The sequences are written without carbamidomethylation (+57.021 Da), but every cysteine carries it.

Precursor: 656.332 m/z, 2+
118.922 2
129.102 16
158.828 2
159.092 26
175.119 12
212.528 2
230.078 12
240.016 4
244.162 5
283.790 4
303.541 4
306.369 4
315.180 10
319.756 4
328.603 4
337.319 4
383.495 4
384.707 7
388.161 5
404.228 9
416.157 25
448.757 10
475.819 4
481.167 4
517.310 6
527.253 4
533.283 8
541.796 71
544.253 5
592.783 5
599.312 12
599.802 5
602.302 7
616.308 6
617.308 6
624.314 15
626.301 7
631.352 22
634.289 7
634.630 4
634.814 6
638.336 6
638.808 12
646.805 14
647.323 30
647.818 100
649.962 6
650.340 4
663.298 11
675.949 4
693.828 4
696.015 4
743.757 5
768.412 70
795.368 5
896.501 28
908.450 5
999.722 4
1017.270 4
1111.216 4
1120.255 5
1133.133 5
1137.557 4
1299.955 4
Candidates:
#1 NDWKHNITQR: near certain, 99%
Elemental formula: C56H86N20O17
Theoretical neutral mass: 1310.6480 Da
Order taken from the database: T8-Q9
Ion assignments:
118.922 2 unassigned
129.102 16 unassigned
158.828 2 unassigned
159.092 26 W immonium
175.119 12 y(1)
212.528 2 unassigned
230.078 12 b(2)
240.016 4 unassigned
244.162 5 unassigned
283.790 4 unassigned
303.541 4 unassigned
306.369 4 unassigned
315.180 10 internal WK
319.756 4 unassigned
328.603 4 unassigned
337.319 4 unassigned
383.495 4 unassigned
384.707 7 y(6)++
388.161 5 a(3)
404.228 9 y(3)
416.157 25 b(3)
448.757 10 y(7)++
475.819 4 unassigned
481.167 4 unassigned
517.310 6 y(4)
527.253 4 unassigned
533.283 8 y(8)-NH3++
541.796 71 y(8)++
544.253 5 b(4)
592.783 5 unassigned
599.312 12 y(9)++
599.802 5 unassigned
602.302 7 unassigned
616.308 6 unassigned
617.308 6 unassigned
624.314 15 unassigned
626.301 7 unassigned
631.352 22 y(5)
634.289 7 unassigned
634.630 4 unassigned
634.814 6 unassigned
638.336 6 unassigned
638.808 12 unassigned
646.805 14 unassigned
647.323 30 p-H2O++
647.818 100 p-NH3++
649.962 6 unassigned
650.340 4 unassigned
663.298 11 b(5)-H2O
675.949 4 unassigned
693.828 4 unassigned
696.015 4 unassigned
743.757 5 unassigned
768.412 70 y(6)
795.368 5 unassigned
896.501 28 y(7)
908.450 5 b(7)
999.722 4 unassigned
1017.270 4 unassigned
1111.216 4 unassigned
1120.255 5 unassigned
1133.133 5 unassigned
1137.557 4 b(9)
1299.955 4 unassigned

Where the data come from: Dissociation method: HCD. These are synthetic peptides, not a digest.